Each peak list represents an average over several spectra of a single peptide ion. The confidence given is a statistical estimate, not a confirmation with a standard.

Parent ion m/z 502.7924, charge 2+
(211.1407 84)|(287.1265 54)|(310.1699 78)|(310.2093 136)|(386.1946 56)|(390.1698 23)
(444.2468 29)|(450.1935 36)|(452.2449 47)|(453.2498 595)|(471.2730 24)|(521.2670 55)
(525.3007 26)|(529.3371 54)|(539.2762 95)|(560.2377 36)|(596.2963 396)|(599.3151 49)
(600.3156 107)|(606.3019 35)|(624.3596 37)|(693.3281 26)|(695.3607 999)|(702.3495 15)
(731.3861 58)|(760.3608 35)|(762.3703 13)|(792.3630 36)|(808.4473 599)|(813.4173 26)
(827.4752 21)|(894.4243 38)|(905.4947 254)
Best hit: VPLVGSAAYK
Confidence: 99%
PTMs: none
Theoretical neutral mass: 1003.5702 Da
Cleavages seen: 8 of 9
Fragment annotation: y_7 (695.3607), y_8 (808.4473), y_9(2+) (453.2498), y_6 (596.2963), y_9 (905.4947), b_3 (310.2093), y_5 (539.2762), internal PL (211.1407), y_2 (310.1699), y_5-H2O (521.2670), internal GSAA (287.1265), y_4 (452.2449), b_7 (624.3596), y_9-H2O(2+) (444.2468), internal PLVGSA (525.3007)

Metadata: The origin of the sample is Zea mays. These are CID spectra.